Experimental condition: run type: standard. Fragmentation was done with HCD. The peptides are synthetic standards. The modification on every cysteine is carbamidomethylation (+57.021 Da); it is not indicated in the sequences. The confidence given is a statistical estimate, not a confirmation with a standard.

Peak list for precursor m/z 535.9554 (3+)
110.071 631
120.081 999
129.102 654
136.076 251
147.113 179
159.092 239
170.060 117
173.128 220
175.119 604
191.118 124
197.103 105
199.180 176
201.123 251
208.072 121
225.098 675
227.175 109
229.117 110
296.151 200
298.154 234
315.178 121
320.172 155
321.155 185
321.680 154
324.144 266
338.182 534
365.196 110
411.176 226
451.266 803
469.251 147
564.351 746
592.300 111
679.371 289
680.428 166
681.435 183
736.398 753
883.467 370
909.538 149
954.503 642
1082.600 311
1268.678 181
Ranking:
#1 ISHWKAFGDILYR: confident
Explained intensity: 81%
Precursor neutral mass: 1604.844 Da
Peak assignments:
imm H 110.071
imm F 120.081
imm Y 136.076
imm W 159.092
a2 173.128
y1 175.119
internal-SH-28 197.103
internal-IL-28 199.180
b2 201.123
internal-SH 225.098
internal-IL 227.175
internal-DI 229.117
internal-HW-28 296.151
b3-18 320.172
y2-17 321.155
internal-HW 324.144
b3 338.182
internal-SHW 411.176
y3 451.266
y11^3 469.251
y4 564.351
y5 679.371
y6 736.398
y7 883.467
y8 954.503
y9 1082.600
b11 1268.678